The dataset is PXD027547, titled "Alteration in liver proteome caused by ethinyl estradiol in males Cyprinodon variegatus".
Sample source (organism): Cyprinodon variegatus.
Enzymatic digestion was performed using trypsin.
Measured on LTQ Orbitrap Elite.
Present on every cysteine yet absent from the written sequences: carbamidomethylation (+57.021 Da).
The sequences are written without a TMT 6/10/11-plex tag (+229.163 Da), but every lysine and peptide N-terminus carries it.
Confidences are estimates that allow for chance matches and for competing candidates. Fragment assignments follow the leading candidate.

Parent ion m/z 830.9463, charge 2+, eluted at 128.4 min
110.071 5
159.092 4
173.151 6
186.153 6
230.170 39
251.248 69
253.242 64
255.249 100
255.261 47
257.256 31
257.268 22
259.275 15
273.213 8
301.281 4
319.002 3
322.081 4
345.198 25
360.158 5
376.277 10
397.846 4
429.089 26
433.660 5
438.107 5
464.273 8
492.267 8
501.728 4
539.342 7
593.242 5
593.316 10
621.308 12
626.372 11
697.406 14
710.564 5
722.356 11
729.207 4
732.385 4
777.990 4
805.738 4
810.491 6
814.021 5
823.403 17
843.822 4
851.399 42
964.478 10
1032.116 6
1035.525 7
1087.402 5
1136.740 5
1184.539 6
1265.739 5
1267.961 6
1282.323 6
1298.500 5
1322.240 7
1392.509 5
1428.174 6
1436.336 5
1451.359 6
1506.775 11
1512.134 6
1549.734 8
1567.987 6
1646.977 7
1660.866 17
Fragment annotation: 376.277: y1 +K; 539.342: y2 +Y; 626.372: y3 +S; 697.406: y4 +A; 810.491: y5 +I; 345.198: b1 +D; 492.267: b2 +F; 621.308: b3 +E; 722.356: b4 +T; 851.399: b5 +E; 964.478: b6 +I; 1035.525: b7 +A; 464.273: a2; 593.316: a3; 823.403: a5; 230.170: intact tag
Best hit: DFETEIASYK
Match confidence: near certain, 99%
PTMs: only the fixed ones
Theoretical neutral mass: 1659.8761 Da
Precursor mass error: +1.1 ppm
Explained intensity: 28%
Bond coverage: 9 of 9
Taxon: Cyprinodon variegatus
Residues the ladder does not order: none